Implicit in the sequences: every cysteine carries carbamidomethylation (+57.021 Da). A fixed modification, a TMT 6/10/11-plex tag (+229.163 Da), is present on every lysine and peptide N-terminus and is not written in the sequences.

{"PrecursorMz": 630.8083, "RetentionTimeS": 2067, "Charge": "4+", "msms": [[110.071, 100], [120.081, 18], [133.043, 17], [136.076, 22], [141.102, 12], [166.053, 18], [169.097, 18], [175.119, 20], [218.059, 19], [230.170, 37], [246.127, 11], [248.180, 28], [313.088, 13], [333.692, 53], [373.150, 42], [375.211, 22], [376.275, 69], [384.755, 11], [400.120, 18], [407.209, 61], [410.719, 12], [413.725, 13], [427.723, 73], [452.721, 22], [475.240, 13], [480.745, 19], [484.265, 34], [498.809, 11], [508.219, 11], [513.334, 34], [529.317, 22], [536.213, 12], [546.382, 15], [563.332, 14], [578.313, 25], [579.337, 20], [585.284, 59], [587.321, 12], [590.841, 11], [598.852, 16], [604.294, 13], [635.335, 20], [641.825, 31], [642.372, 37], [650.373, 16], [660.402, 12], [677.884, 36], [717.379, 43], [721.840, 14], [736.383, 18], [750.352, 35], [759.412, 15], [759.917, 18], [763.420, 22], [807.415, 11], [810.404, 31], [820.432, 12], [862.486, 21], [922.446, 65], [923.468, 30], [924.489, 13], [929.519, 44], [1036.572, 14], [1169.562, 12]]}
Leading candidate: QGYGTADVGCIGYECFHK (99%)
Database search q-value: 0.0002
Protein's organism: Oceanidesulfovibrio marinus
Observed mass: 2519.204 Da
Residues the ladder does not order: Q1-Y3, G12-Y13
Ion assignments: [(110.07, "H immonium"), (376.28, "y1"), (922.45, "b7"), (585.28, "y7++"), (230.17, "cleaved tag"), (750.35, "y10++"), (513.33, "y2"), (641.83, "y8++"), (578.31, "b3"), (136.08, "Y immonium"), (635.34, "b4"), (120.08, "F immonium"), (736.38, "b5"), (133.04, "C(cam) immonium"), (721.84, "y9++"), (475.24, "y5++"), (410.72, "y4++"), (660.40, "y3"), (820.43, "y4"), (1169.56, "y7"), (807.42, "b6")]

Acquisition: The sample derives from Oceanidesulfovibrio marinus. Sample conditions: run type: fraction series; strain: CS1; material: cells. Digestion: trypsin. The mass spectrometer used was Q Exactive Plus, with HCD as the fragmentation method.